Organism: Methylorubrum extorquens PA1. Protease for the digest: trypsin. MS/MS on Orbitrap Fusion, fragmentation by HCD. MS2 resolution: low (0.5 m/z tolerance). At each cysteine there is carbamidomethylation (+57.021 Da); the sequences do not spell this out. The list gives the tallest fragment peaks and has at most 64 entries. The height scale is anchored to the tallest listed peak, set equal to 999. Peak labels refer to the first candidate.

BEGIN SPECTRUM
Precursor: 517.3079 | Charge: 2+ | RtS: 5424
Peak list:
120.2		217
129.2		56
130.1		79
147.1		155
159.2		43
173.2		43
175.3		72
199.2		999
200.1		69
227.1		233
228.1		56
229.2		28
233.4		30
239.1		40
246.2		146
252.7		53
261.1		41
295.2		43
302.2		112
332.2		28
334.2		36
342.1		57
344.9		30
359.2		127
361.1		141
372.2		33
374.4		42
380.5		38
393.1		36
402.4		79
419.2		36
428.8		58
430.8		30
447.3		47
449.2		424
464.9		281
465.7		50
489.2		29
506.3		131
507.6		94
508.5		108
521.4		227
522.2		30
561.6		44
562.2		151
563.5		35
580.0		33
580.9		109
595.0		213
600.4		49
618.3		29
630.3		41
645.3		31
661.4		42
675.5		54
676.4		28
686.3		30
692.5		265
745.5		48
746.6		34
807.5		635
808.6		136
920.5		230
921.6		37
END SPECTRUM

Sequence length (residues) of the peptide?
8 amino acid residues.

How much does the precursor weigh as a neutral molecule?
It is 1032.601 Da, since (m/z − 1.00728) × 2 gives that value.

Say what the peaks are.
147.1 (y1 +K); 246.2 (y2 +V); 359.2 (y3 +L); 506.3 (y4 +F); 692.5 (y5 +W); 807.5 (y6 +D); 920.5 (y7 +L); 227.1 (b2 +LL); 342.1 (b3 +D); 129.2 (y1-H2O); 130.1 (y1-NH3); 199.2 (a2); 508.5 (prec-H2O++); 120.2 (immonium F); 159.2 (immonium W); 808.6 (y6 13C); 921.6 (y7 13C)

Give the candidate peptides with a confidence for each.
LLDWFLVK (confident)

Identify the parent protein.
Glutathione S-transferase family protein (KEC54_13395, A0AAX3WQE4), residues 98 to 105; it is shared, with other genes numbering 2.

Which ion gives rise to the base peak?
The peak at m/z 199.2 comes from a2, that is, the first 2 residues (LL), charge 1+, minus CO.

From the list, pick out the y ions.
y1, y2, y3, y4, y5, y6 and y7.

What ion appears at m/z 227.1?
The peak at m/z 227.1 is the ion b2, which here means the first 2 residues (LL), charge 1+.